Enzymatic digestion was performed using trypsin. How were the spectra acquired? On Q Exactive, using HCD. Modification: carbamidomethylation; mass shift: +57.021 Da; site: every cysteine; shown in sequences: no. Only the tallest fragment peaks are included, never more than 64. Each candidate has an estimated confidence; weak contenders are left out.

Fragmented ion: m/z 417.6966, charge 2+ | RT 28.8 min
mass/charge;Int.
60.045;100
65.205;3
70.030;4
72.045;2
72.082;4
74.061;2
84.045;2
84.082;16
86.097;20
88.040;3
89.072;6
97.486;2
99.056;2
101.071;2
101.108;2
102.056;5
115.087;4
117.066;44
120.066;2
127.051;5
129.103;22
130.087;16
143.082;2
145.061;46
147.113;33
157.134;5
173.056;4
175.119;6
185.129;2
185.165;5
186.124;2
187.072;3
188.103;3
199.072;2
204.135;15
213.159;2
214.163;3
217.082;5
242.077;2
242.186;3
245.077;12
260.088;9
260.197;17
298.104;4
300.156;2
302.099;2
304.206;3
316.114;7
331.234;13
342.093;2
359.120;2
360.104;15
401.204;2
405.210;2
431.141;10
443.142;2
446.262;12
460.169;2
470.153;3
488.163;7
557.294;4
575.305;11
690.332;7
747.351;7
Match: SGDEDALK (99%)
Molecular formula: C33H55N9O16 | Calculated monoisotopic mass: 833.3767 Da | Precursor mass error: +2.4 ppm | Explained intensity: 84% | Backbone bonds with an ion: 7 of 7 | Measured neutral mass: 833.379 Da | Residues whose order the peaks leave open: none
Annotated peaks: a1 (60.045); b2 (145.061); a2 (117.066); y1 (147.113); y1-H2O (129.103); imm L/I (86.097); y2 (260.197); imm K-NH3 (84.082); y1-NH3 (130.087); int DED (360.104); y3 (331.234); int DE (245.077); y4 (446.262); y5 (575.305); int DEDA (431.141); b3 (260.088); y6 (690.332); int EDA (316.114); y7 (747.351); imm E (102.056); b2-H2O (127.051); int AL-CO (157.134); int DE-CO (217.082); int GD (173.056); y5-H2O (557.294); int EDA-H2O (298.104); int DA (187.072); y2-H2O (242.186); imm D (88.040); int GDE (302.099); int DAL (300.156); imm E-H2O (84.045); b3-H2O (242.077); int DED-H2O (342.093); int AL (185.129); imm K (101.108)